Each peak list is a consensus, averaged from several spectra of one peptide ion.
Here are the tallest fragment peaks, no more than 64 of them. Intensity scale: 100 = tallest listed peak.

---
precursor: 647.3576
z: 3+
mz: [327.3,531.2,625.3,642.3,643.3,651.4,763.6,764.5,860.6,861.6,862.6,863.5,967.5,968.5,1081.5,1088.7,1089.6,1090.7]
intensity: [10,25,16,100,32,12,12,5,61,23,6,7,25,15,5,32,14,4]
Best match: HFDNQPIDLPLDVL[+6.0201]LGK
Confidence: 90%
Modifications: a heavy SILAC label on L14
Elemental formula: C83[13C]6H140N22O26
Calculated monoisotopic mass: 1939.0510 Da
Matched intensity: 83%
Source protein: Phosphoribosylformylglycinamidine synthase (purL, P15254)
Residues: 592-608
Peak assignments: b5 at 642.3, y8 at 860.6, b5 iso1 at 643.3, y10 at 1088.7, b8 at 967.5, y8 iso1 at 861.6, b5-NH3 at 625.3, b8 iso1 at 968.5, y10 iso1 at 1089.6, y7 at 763.6, y7 iso1 at 764.5

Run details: organism=Escherichia coli. Fragmentation: HCD. MS2 resolution: low (0.5 m/z tolerance).